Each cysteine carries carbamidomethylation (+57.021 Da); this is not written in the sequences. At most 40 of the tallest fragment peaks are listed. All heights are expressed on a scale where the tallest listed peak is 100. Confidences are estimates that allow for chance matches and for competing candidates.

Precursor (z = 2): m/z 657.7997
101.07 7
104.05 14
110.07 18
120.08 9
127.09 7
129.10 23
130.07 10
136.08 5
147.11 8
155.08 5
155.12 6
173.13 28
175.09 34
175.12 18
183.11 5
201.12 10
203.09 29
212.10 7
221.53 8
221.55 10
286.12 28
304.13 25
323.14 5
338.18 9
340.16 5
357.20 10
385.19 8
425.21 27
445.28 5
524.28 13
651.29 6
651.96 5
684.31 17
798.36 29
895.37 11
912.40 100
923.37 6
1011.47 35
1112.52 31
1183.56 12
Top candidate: MATVNNCVSYR, probability 0.99
PTMs: only the fixed ones | Chemical formula: C53H87N17O18S2 | Theoretical neutral mass: 1313.5856 Da | Backbone bonds with an ion: 10 of 10 | From protein: Caspase-8 (CASP8, Q14790) | Protein's organism: Homo sapiens | Precursor neutral mass: 1313.585 Da | Order not fixed by the main ion series: none
Peak assignments:
101.07 7 [n/a]
104.05 14 [imm. M]
110.07 18 [n/a]
120.08 9 [n/a]
127.09 7 [n/a]
129.10 23 [n/a]
130.07 10 [n/a]
136.08 5 [imm. Y]
147.11 8 [n/a]
155.08 5 [n/a]
155.12 6 [n/a]
173.13 28 [TV-CO internal]
175.09 34 [a2]
175.12 18 [y1]
183.11 5 [TV-H2O internal]
201.12 10 [TV internal]
203.09 29 [b2]
212.10 7 [n/a]
221.53 8 [n/a]
221.55 10 [n/a]
286.12 28 [b3-H2O]
304.13 25 [b3]
323.14 5 [n/a]
338.18 9 [y2]
340.16 5 [n/a]
357.20 10 [n/a]
385.19 8 [b4-H2O]
425.21 27 [y3]
445.28 5 [n/a]
524.28 13 [y4]
651.29 6 [n/a]
651.96 5 [n/a]
684.31 17 [y5]
798.36 29 [y6]
895.37 11 [y7-NH3]
912.40 100 [y7]
923.37 6 [n/a]
1011.47 35 [y8]
1112.52 31 [y9]
1183.56 12 [y10]

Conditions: Taxon: Homo sapiens. Experimental condition: material: bladder tissue; method: LC-MS/MS, Q Exactive HF. Ion dissociation was performed by HCD.